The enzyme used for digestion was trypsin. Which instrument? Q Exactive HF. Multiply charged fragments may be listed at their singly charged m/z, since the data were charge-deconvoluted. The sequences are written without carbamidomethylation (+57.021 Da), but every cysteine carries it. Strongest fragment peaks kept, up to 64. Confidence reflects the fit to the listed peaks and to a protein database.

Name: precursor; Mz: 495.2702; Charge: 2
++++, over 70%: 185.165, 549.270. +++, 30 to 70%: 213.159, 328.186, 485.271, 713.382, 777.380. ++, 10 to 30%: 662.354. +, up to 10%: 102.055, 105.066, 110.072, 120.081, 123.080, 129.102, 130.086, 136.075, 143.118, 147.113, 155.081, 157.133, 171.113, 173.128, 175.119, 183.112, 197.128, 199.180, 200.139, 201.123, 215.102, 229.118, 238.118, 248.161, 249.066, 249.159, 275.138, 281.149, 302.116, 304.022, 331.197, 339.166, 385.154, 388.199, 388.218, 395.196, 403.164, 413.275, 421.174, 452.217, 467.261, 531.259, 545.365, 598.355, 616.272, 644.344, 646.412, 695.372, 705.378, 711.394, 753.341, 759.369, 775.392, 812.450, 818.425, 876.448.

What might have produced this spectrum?
LVDLPGM(+15.99)TK
Posterior probability: 0.99
Other possibilities: none found

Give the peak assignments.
{"185.17": "a2+", "549.27": "y5+", "777.38": "y7+", "328.19": "b3+", "485.27": "y5-CH4SO+", "713.38": "y7-CH4SO+", "213.16": "b2+", "662.35": "y6+", "302.12": "int. PGM(+15.99)", "201.12": "int. DL-CO", "876.45": "y8+", "598.36": "y6-CH4SO+", "531.26": "y5-H2O+", "452.22": "y4+", "403.16": "int. PGM(+15.99)T", "129.10": "y1-H2O+", "147.11": "y1+", "759.37": "y7-H2O+", "812.45": "y8-CH4SO+", "395.20": "y3+", "130.09": "y1-NH3+", "248.16": "y2+", "275.14": "y5++", "215.10": "int. VD", "331.20": "y3-CH4SO+", "229.12": "int. DL", "388.22": "y4-CH4SO+", "155.08": "int. PG", "644.34": "y6-H2O+"}

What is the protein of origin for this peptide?
Dynamin-1 (DNM1, Q05193), residues 134 to 142 (shared; other genes: 1).

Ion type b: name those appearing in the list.
b2 and b3.